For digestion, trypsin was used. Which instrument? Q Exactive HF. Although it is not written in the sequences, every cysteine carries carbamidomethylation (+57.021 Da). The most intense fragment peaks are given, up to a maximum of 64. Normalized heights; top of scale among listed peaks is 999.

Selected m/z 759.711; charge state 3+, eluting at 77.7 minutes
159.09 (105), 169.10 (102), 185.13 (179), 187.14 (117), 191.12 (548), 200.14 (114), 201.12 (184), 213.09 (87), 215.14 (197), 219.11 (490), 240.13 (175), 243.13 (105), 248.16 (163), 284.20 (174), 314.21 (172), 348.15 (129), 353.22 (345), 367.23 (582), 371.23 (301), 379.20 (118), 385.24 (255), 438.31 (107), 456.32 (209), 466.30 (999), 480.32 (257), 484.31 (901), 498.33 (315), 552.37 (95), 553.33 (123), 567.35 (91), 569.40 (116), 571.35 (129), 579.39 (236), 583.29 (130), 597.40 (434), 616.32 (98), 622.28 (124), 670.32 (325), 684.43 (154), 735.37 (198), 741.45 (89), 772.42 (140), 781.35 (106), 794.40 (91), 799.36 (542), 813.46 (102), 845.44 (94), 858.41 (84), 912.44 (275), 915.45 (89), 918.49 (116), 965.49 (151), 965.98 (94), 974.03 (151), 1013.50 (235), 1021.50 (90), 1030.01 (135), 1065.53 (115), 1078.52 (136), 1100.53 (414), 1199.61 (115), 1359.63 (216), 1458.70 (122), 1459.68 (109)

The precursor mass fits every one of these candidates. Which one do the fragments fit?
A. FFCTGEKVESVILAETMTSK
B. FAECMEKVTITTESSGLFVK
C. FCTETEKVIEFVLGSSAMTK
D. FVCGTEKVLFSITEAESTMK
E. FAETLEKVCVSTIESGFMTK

Choose E, FAETLEKVCVSTIESGFMTK.

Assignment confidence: 0.99
Matched peaks: a2 = 191.12, b2 = 219.11, y2 = 248.16, b3 = 348.15, internal LEK-H2O = 353.22, internal LEK = 371.23, y3 = 379.20, y5 = 583.29, y6 = 670.32, y7-H2O = 781.35, y7 = 799.36, y15 2+ = 858.41, y8 = 912.44, b8 = 918.49, y17 2+ = 965.49, y9 = 1013.50, y18-NH3 2+ = 1021.50, y18 2+ = 1030.01, y19 2+ = 1065.53, b9 = 1078.52, y10 = 1100.53, y11 = 1199.61, y12 = 1359.63, y13 = 1458.70